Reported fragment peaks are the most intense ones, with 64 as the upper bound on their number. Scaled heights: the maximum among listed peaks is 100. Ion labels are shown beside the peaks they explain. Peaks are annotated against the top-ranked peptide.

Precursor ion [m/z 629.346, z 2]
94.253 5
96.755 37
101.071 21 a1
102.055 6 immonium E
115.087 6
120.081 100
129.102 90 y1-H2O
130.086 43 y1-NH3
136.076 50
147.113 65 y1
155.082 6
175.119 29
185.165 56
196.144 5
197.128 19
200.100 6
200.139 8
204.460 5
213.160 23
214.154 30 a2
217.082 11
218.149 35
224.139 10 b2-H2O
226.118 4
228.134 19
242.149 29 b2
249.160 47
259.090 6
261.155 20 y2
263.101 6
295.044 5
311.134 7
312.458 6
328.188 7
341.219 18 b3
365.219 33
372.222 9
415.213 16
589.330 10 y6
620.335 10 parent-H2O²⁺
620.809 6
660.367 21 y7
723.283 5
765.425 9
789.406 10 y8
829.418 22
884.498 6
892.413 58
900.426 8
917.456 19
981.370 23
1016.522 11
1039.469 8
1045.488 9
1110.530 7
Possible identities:
1. QLVQEAGSALNK [99%]
Mods: none
Elemental formula: C53H92N16O19
Monoisotopic mass: 1256.6725 Da
Intensity explained: 33%
Backbone bonds with an ion: 7 of 11
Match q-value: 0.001
Source protein: Uncharacterized protein (TRIADDRAFT_54240, B3RRH6)
Position in protein: 44-55
Order not shown by the fragments: Q1-L2, G7-L10

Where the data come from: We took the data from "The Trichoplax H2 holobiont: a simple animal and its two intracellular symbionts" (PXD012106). The sample is from Trichoplax sp. H2. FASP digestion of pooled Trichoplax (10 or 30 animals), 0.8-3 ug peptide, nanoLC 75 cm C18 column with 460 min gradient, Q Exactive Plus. The sample: material: whole animals. Digested with trypsin. Fragmentation by HCD.